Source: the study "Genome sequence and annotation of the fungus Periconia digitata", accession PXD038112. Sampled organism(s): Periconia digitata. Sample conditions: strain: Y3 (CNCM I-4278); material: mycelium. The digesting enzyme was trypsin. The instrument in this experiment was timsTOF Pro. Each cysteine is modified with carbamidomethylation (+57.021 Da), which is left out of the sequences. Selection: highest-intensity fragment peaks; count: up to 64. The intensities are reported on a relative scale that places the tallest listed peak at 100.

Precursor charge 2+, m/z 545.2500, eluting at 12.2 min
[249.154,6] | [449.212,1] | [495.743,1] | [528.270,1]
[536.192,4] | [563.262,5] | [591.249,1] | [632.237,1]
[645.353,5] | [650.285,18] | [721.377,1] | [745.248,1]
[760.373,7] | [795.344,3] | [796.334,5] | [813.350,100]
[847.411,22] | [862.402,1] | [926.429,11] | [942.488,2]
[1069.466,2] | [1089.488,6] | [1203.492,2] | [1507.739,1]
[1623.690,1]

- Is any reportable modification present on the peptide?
  The answer is no.

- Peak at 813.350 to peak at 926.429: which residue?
  A residue mass of 113.084, that of leucine or isoleucine (L/I), matches the observed gap of 113.079.

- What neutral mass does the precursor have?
  Using (m/z − 1.00728) × 2, the mass is 1088.485 Da.

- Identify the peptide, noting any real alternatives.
  YIYSNNGMK
Reliability: 99%

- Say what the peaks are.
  {"a2": 249.15, "y4": 449.21, "y6": 650.29, "y7": 813.35, "y8": 926.43, "precursor": 1089.49}

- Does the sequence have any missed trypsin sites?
  There are none.

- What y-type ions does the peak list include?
  y4, y6, y7 and y8.